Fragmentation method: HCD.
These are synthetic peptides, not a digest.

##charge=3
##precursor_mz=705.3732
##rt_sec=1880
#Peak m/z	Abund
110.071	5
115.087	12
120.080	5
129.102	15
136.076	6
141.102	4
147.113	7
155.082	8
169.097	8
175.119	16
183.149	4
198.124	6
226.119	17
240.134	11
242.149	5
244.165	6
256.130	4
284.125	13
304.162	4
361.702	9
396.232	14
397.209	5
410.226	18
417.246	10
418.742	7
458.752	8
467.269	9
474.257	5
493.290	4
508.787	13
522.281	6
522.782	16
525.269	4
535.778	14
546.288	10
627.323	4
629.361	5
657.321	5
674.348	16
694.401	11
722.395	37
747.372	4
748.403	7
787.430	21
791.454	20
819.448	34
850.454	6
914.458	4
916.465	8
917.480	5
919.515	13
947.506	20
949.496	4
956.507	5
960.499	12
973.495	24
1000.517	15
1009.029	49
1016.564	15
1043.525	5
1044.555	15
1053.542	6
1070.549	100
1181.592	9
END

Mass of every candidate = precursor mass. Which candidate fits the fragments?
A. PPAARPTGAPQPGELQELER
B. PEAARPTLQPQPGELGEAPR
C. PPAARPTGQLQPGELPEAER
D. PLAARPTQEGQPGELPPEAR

The answer is A. Matched b and y ions per candidate: 19 for A, 5 for B, 6 for C and 2 for D.

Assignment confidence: 99%
Marked peaks:
ion	m/z
y1	175.119
y2	304.162
y3	417.246
y4	546.288
y5	674.348
y6	787.430
y7	916.465
y8	973.495
y9	1070.549
y9²⁺	535.778
y18²⁺	960.499
y19²⁺	1009.029
b5	493.290
b8	748.403
b9	819.448
b9²⁺	410.226
b10²⁺	458.752
b11	1044.555
b11²⁺	522.782
y5-NH3	657.321
y19-NH3²⁺	1000.517
a9	791.454
a11	1016.564
int. PA-CO	141.102
int. PG	155.082
int. PA	169.097
int. PQ-CO	198.124
int. PQ	226.119
int. PAA	240.134
int. LQ	242.149
int. PTG	256.130
int. PGE	284.125
int. PGEL	397.209
int. PGELQ	525.269